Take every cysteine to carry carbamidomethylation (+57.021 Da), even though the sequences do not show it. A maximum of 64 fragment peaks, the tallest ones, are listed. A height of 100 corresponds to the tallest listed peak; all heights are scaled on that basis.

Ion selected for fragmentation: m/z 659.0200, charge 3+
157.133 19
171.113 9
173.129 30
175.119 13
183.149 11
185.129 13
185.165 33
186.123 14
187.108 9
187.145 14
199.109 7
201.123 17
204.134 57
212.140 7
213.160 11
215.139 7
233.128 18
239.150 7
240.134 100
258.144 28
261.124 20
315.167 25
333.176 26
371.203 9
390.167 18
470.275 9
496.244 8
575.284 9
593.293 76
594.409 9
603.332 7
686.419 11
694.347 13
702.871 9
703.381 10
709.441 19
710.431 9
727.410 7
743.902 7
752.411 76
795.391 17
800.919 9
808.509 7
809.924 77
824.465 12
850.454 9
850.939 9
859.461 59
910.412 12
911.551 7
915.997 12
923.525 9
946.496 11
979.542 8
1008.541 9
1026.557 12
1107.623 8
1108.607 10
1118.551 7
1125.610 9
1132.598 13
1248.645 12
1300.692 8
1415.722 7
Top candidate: GSLVDVRPIKDTTPYEGK
Est. probability: 99%
Mass error: -2.0 ppm; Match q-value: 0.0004; Order not shown by the fragments: G1-S2, I9-K10, G17-K18
Peak annotations: 171.11: int. TP-CO | 173.13: int. SL-CO | 185.17: int. LV-CO | 186.12: y2-H2O | 187.11: y2-NH3 | 199.11: int. TP | 201.12: int. SL | 204.13: y2 | 213.16: int. LV | 233.13: int. PY-CO | 240.13: b3-H2O | 258.14: b3 | 261.12: int. PY | 315.17: y3-H2O | 333.18: y3 | 371.20: int. DVR | 390.17: int. PYE | 470.28: int. VDVR | 496.24: y4 | 575.28: y5-H2O | 593.29: y5 | 694.35: y6 | 702.87: y12^2 | 727.41: b7 | 743.90: y13-NH3^2 | 752.41: y13^2 | 795.39: y7 | 800.92: y14-H2O^2 | 809.92: y14^2 | 824.47: b8 | 850.45: y15-H2O^2 | 850.94: y15-NH3^2 | 859.46: y15^2 | 910.41: y8 | 916.00: y16^2 | 1248.65: y11

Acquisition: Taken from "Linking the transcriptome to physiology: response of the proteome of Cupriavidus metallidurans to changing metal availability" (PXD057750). The sample originates from Cupriavidus metallidurans CH34. Experimental condition: medium: Tris-buffered mineral salt medium with sodium gluconate. Cleavage enzyme: trypsin. Acquired on Orbitrap Exploris 480 with HCD.